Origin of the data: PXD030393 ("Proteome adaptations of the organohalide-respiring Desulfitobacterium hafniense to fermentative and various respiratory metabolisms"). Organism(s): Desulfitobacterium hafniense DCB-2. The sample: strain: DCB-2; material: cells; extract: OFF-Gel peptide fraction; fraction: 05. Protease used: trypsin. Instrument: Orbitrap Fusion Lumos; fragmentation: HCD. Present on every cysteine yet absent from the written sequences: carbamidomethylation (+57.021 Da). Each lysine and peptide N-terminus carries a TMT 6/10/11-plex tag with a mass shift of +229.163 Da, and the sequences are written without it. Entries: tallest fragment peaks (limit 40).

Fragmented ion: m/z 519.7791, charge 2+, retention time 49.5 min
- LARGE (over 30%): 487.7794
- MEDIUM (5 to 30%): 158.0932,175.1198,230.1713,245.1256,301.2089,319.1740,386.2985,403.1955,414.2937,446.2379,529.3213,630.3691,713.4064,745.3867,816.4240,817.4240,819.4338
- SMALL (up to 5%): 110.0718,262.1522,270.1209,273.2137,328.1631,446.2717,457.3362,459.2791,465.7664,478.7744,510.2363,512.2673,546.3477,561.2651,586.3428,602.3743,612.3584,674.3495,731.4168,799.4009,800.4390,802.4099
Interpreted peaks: 175.1198 (y1); 262.1522 (y2); 510.2363 (y4); 301.2089 (b1); 414.2937 (b2); 529.3213 (b3); 630.3691 (b4); 158.0932 (y1-NH3); 245.1256 (y2-NH3); 446.2379 (y4-CH4SO); 561.2651 (y5-CH4SO); 674.3495 (y6-CH4SO); 612.3584 (b4-H2O); 713.4064 (b5-CH4SO); 800.4390 (b6-CH4SO); 273.2137 (a1); 386.2985 (a2); 602.3743 (a4); 487.7794 (p-CH4SO++); 230.1713 (tag ion)
Rank 1: ALDTM[+15.9949]SR
Assignment confidence: 0.99
Modifications: oxidation on M5; Calculated monoisotopic mass: 1037.5378 Da; Share of listed intensity explained: 70%; Cleavages seen: 6 of 6; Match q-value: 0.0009; From protein: Swt1-like HEPN domain-containing protein (Dhaf_0639, B8FV58); Protein positions: 120-126; Organism: Desulfitobacterium hafniense; Observed mass: 1037.544 Da; Order not fixed by the main ion series: none